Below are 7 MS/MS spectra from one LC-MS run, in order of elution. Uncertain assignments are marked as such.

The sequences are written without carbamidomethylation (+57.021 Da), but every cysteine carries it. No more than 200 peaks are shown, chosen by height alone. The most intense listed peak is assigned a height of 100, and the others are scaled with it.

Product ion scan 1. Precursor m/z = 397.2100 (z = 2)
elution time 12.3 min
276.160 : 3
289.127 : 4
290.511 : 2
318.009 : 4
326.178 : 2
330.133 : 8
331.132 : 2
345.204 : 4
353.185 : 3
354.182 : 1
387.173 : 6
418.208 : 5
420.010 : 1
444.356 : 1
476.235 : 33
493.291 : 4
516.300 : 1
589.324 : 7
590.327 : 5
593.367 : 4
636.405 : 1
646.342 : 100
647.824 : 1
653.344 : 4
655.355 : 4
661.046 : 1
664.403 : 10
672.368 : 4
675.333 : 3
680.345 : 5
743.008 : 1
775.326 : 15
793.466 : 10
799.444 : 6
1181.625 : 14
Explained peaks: 276.160: y2; 476.235: y4; 589.324: y5; 590.327: y5 iso1; 646.342: y6
Best candidate: FGIAEEK - 0.75; alternatively anything else - 0.25

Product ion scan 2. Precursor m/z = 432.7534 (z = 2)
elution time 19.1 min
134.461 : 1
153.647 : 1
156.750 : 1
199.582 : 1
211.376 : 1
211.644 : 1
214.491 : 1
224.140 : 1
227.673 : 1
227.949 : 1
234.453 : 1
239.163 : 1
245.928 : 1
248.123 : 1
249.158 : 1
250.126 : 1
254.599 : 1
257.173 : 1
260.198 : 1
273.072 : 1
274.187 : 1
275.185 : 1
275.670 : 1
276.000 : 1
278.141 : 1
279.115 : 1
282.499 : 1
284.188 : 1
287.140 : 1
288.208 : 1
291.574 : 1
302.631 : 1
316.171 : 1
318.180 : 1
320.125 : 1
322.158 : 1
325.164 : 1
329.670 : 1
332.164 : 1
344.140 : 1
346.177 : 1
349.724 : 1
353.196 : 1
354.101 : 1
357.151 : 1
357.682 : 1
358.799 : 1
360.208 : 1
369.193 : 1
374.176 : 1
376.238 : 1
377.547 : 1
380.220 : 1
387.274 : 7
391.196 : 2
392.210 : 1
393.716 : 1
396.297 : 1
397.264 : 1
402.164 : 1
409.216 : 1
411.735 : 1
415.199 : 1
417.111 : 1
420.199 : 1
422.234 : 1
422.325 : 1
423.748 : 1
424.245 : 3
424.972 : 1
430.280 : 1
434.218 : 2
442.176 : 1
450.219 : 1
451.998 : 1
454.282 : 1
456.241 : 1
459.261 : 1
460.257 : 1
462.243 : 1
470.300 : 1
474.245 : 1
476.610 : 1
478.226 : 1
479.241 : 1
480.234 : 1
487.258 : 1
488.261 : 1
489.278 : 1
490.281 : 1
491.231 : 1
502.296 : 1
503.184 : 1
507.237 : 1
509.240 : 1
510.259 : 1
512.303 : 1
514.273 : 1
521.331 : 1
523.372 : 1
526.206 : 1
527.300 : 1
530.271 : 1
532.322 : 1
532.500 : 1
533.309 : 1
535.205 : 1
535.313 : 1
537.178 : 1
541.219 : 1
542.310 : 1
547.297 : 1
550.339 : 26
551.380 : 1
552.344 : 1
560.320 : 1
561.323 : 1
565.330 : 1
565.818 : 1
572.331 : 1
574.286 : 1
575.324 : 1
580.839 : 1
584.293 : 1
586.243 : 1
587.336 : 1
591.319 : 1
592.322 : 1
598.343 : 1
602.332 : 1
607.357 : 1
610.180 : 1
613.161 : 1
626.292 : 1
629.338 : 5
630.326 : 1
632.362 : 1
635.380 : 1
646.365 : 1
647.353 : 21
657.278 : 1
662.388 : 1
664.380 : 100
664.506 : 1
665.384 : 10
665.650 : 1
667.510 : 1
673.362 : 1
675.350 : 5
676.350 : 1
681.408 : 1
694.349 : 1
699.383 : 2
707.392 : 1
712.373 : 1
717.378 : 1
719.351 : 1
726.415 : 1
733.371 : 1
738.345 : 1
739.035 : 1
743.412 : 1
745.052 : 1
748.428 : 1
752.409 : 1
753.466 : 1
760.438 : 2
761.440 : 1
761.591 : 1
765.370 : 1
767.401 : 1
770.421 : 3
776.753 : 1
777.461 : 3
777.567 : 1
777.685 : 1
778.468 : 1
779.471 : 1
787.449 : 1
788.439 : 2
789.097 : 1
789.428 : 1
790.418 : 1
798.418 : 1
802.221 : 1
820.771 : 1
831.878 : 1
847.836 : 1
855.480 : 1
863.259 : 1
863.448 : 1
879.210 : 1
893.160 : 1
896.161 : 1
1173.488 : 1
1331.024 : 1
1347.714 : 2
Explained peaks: 274.187: y2; 275.670: y4²⁺; 387.274: y3; 391.196: int. LNY; 423.748: precursor-H2O²⁺; 424.245: precursor-NH3²⁺; 478.226: b4; 532.322: y4-H2O; 533.309: y4-NH3; 550.339: y4; 574.286: b5-NH3; 591.319: b5; 592.322: b5 iso1; 647.353: y5-NH3; 664.380: y5; 665.384: y5 iso1; 673.362: b6-NH3; 760.438: y6-NH3; 761.440: y6-NH3 iso1; 777.461: y6; 778.468: y6 iso1; 779.471: y6 iso2
Best candidate: SLNYLVR - 0.95

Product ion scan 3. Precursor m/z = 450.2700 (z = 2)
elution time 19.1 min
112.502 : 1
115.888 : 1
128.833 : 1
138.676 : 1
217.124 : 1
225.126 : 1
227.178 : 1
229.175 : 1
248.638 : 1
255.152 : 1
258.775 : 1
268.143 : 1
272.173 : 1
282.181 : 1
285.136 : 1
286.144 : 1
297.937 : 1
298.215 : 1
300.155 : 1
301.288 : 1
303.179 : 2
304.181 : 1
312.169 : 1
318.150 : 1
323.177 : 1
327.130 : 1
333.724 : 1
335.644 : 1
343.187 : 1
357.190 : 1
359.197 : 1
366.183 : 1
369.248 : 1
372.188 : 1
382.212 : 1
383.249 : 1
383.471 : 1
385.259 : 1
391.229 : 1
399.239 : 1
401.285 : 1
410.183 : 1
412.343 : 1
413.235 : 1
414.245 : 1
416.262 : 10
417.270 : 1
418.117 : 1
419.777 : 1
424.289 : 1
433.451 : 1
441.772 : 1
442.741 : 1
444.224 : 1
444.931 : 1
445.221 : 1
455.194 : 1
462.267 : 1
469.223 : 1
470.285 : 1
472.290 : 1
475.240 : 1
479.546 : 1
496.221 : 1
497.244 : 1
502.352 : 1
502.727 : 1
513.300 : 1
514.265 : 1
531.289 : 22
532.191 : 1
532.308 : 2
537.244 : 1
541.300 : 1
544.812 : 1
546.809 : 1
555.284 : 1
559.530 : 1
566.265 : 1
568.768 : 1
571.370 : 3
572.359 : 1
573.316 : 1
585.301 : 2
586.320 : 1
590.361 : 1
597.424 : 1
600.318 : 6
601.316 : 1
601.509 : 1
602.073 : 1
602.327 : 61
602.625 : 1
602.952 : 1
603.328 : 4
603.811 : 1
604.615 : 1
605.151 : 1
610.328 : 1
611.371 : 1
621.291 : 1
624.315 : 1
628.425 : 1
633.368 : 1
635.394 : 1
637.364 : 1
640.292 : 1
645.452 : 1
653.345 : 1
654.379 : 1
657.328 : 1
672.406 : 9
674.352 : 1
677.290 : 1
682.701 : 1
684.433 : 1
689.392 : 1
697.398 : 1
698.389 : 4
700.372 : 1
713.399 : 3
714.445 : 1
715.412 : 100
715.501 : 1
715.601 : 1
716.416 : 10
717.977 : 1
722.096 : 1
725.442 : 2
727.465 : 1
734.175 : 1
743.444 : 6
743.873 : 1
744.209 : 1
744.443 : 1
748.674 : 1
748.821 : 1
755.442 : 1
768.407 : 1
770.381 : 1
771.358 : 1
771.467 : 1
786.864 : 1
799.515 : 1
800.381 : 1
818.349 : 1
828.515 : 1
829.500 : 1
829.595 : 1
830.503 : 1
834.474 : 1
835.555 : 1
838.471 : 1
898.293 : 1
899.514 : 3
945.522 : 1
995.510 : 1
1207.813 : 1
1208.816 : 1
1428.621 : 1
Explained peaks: 227.178: int. IL; 298.215: b3; 300.155: int. LAD; 303.179: y2; 304.181: y2 iso1; 369.248: b4; 399.239: y3-NH3; 416.262: y3; 514.265: y4-NH3; 531.289: y4; 585.301: y5-NH3; 602.327: y5; 603.328: y5 iso1; 697.398: y6-H2O; 698.389: y6-NH3; 715.412: y6; 716.416: y6 iso1
Best candidate: AILADIQR - 0.98

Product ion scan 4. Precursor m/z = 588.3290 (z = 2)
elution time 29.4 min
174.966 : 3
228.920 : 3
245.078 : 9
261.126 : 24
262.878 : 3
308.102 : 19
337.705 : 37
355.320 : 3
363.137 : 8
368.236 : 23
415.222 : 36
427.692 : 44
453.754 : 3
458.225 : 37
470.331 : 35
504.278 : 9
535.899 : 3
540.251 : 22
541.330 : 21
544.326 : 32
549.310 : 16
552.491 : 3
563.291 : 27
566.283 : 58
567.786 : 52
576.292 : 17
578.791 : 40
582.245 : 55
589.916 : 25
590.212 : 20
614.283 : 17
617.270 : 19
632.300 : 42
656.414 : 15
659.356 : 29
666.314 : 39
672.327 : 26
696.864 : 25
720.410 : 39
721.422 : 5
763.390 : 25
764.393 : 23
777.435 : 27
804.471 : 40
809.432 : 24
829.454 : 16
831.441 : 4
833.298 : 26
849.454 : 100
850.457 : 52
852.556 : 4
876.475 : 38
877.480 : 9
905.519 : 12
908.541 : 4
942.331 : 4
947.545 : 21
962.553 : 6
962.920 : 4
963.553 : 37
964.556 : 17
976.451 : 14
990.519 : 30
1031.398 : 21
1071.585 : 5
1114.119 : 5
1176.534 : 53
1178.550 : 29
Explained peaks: none made
Best candidate: no peptide assigned

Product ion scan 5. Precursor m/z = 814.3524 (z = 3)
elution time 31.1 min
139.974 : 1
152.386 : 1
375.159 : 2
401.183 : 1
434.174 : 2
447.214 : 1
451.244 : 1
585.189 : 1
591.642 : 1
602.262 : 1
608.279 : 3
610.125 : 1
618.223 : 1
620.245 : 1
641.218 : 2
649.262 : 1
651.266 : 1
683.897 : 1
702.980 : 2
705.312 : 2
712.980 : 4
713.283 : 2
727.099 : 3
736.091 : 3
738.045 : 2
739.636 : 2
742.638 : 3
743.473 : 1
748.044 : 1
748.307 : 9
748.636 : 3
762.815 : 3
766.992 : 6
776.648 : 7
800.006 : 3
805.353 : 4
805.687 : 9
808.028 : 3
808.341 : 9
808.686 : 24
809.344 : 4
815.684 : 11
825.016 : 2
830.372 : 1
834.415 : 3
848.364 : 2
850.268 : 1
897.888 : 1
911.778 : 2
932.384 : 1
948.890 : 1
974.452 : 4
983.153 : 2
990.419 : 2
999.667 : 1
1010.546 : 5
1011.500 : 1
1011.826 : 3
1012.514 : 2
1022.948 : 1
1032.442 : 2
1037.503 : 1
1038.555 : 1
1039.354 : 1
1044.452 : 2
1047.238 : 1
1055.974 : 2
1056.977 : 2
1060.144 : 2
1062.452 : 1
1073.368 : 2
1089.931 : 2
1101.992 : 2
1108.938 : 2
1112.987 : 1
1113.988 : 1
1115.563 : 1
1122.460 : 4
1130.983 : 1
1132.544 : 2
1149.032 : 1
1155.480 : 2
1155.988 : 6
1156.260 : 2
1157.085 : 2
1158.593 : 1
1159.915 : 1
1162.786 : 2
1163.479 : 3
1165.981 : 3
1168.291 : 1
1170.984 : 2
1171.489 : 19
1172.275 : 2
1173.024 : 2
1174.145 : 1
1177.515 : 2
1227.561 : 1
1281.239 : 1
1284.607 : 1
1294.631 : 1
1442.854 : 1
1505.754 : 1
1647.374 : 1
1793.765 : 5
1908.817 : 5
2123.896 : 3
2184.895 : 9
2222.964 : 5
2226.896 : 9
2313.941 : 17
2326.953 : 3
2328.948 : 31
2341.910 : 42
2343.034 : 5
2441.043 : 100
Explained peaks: none made
Best candidate: unassigned

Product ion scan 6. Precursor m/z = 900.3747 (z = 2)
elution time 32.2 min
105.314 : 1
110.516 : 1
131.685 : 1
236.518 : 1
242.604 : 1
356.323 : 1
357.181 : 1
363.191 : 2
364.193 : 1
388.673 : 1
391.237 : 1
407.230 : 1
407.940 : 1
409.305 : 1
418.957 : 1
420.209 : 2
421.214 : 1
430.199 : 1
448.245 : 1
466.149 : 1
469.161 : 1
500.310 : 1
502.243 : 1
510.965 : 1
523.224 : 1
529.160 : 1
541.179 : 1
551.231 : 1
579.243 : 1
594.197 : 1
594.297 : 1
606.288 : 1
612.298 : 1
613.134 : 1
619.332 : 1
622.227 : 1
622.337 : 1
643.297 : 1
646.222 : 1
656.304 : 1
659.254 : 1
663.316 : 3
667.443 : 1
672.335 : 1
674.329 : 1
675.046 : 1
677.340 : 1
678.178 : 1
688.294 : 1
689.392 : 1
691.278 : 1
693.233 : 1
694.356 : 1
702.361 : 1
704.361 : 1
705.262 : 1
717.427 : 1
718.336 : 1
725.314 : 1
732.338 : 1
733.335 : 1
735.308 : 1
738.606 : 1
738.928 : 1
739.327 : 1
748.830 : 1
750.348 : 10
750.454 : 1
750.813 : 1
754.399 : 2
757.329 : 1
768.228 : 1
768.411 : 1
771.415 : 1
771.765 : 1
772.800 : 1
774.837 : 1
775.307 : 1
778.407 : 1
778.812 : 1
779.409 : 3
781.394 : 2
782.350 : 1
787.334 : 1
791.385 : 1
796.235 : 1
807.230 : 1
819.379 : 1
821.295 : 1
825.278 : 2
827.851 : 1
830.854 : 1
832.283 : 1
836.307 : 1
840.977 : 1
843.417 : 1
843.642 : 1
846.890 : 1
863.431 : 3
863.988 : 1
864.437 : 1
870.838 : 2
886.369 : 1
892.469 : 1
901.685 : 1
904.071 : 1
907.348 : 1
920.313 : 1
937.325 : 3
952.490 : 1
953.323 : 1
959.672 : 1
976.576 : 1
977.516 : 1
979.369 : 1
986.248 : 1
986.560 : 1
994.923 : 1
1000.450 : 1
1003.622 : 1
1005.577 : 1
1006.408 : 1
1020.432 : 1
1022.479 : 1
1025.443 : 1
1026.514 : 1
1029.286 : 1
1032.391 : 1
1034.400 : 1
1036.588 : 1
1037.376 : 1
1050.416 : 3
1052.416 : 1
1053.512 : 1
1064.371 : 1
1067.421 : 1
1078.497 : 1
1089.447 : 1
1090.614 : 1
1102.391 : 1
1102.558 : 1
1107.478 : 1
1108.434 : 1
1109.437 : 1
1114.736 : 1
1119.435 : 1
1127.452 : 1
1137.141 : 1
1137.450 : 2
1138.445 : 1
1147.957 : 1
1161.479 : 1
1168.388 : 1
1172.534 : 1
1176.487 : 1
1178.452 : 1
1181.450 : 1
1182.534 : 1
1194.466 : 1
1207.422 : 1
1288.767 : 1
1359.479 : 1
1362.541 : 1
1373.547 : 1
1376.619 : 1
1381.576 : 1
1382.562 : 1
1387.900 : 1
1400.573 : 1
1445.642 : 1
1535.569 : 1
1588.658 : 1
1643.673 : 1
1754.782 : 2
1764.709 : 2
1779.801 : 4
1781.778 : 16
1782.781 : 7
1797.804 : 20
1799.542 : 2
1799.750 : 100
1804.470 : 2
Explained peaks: none made
Best candidate: unidentified

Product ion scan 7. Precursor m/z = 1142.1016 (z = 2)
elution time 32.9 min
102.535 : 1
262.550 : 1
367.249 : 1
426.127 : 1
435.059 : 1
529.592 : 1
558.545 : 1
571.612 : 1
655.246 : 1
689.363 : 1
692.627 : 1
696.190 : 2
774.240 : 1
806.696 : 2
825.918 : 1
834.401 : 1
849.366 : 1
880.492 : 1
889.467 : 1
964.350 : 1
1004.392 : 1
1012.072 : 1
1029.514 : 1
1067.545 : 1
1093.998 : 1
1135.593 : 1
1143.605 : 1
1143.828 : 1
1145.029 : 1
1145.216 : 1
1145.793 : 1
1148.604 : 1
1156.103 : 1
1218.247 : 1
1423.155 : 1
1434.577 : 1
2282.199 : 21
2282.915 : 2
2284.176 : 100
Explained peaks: none made
Best candidate: unassigned

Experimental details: The sample was obtained from Phytophthora nicotianae. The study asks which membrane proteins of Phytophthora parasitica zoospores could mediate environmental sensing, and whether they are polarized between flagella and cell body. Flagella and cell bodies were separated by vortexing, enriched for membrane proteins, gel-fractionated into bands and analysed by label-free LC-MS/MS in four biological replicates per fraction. Sample details: material: zoospore flagella membrane fraction; time: zoospore stage; medium: V8 liquid medium, then 2% water agar for 7 days, zoospores released in water; extract: membrane-enriched (Mem-PER), SDS-PAGE gel band in-gel tryptic digest. The peptides result from digestion with trypsin. Mass spectrometer: timsTOF Pro.